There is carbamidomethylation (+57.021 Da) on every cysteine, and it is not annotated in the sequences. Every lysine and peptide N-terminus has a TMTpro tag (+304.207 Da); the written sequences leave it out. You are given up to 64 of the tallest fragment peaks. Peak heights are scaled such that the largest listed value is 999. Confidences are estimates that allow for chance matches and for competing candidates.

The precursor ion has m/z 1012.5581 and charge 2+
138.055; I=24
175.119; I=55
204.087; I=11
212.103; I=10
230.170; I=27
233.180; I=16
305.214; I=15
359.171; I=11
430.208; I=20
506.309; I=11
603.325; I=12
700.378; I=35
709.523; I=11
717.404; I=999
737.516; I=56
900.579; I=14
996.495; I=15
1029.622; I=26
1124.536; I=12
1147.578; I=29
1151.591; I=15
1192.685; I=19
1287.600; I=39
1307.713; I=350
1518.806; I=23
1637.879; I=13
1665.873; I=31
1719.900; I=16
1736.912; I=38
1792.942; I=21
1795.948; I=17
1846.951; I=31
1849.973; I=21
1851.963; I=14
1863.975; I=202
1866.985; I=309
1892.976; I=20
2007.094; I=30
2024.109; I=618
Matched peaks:
| m/z | ion |
|---|---|
| 175.119 | y1 +R |
| 506.309 | y4 +FAI |
| 717.404 | y6 +PN |
| 1124.536 | y9 +EYD |
| 1287.600 | y10 +Y |
| 737.516 | b1 +K |
| 900.579 | b2 +Y |
| 1029.622 | b3 +E |
| 1192.685 | b4 +Y |
| 1307.713 | b5 +D |
| 1518.806 | b7 +PN |
| 1665.873 | b8 +F |
| 1736.912 | b9 +A |
| 603.325 | y5-NH3 |
| 700.378 | y6-NH3 |
| 1719.900 | b9-NH3 |
| 709.523 | a1 |
| 1637.879 | a8 |
| 2024.109 | parent |
| 212.103 | PN internal |
| 359.171 | PNF internal |
| 430.208 | PNFA internal |
| 305.214 | tag ion |
Interpretation: KYEYDPNFAIR, 99%
Elemental formula: C82[13C]14H144N18[15N]4O25 | Backbone bonds with an ion: 9 of 10 | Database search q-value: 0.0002 | Protein: 5'-nucleotidase domain containing 3 (Nt5dc3, D3ZAI6) | Protein positions: 136-146 | Organism: Rattus norvegicus | Residues the ladder does not order: P6-N7

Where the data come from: The sample was obtained from Rattus norvegicus. Sample conditions: material: hippocampus; time: aged (70 weeks old at start); tmt mix: ethanol gavage and water gavage rats; fraction: 6. The peptides come from proteins digested with trypsin. Analysis was carried out on Q Exactive HF.